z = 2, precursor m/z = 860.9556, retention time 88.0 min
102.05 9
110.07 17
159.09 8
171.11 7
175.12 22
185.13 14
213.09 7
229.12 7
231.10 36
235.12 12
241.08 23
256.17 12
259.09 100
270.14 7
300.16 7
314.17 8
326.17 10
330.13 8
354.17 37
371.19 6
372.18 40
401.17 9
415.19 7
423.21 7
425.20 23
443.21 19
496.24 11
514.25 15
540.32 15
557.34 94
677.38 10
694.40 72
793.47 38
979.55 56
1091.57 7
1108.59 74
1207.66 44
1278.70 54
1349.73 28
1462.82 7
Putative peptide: EELAAVEWVHPTAIR
Chance of being right: 99%
Mods: none
Chemical formula: C78H121N21O23
Calculated mass: 1719.8944 Da
Matched intensity: 96%
Cleavages seen: 10 of 14
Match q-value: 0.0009
Explained peaks: a1 (102.05), imm H (110.07), imm W (159.09), int AV (171.11), y1 (175.12), int LA (185.13), int VE (229.12), a2 (231.10), int HP (235.12), b2-H2O (241.08), int LAA (256.17), b2 (259.09), int PTA (270.14), int AVE (300.16), int ELA (314.17), b3-H2O (354.17), int AAVE (371.19), b3 (372.18), int WVH (423.21), b4-H2O (425.20), b4 (443.21), b5-H2O (496.24), b5 (514.25), y5-NH3 (540.32), y5 (557.34), y6-NH3 (677.38), y6 (694.40), y7 (793.47), y8 (979.55), y9-NH3 (1091.57), y9 (1108.59), y10 (1207.66), y11 (1278.70), y12 (1349.73), y13 (1462.82)

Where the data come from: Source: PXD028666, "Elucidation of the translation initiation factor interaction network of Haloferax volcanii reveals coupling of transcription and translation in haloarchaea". The analysed material came from Haloferax volcanii. The sample: material: cytoplasmic extract, nickel affinity eluate; extract: His6-tag co-affinity isolation, tryptic digest. Peptides were generated by digestion with trypsin. Instrument: LTQ Orbitrap Velos, HCD.